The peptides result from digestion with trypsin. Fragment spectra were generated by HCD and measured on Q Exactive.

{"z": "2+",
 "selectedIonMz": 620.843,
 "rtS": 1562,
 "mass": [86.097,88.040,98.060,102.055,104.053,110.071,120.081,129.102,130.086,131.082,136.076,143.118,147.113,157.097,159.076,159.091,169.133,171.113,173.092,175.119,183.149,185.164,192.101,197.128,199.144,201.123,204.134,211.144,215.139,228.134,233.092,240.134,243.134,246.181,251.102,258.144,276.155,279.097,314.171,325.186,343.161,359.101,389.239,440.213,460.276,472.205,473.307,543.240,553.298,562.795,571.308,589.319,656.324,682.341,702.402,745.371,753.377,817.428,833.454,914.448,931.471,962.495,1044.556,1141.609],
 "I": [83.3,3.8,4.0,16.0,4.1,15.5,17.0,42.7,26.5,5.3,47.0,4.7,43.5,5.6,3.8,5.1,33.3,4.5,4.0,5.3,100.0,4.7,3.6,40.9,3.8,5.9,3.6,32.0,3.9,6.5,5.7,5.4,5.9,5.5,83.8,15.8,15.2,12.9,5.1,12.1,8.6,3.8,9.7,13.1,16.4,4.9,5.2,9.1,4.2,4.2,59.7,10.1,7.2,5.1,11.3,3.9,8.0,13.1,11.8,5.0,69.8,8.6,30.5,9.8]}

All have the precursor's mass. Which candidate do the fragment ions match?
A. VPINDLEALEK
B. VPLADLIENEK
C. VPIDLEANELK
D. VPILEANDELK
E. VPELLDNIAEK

Answer: A, VPINDLEALEK.

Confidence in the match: near certain, 99%
Peak identities:
  86.097 imm. L/I
  88.040 imm. D
  102.055 imm. E
  129.102 y(1)-H2O+
  130.086 y(1)-NH3+
  147.113 y(1)+
  169.133 a(2)+
  183.149 int PI-CO
  197.128 b(2)+
  211.144 int PI
  215.139 int LE-CO
  228.134 int IN
  243.134 int LE
  258.144 y(2)-H2O+
  276.155 y(2)+
  314.171 int LEA
  325.186 int PIN
  343.161 int IND
  389.239 y(3)+
  440.213 int PIND
  460.276 y(4)+
  472.205 int NDLE
  553.298 int PINDL
  562.795 y(10)-NH3++
  571.308 y(10)++
  589.319 y(5)+
  682.341 int PINDLE
  702.402 y(6)+
  817.428 y(7)+
  914.448 y(8)-NH3+
  931.471 y(8)+
  1044.556 y(9)+
  1141.609 y(10)+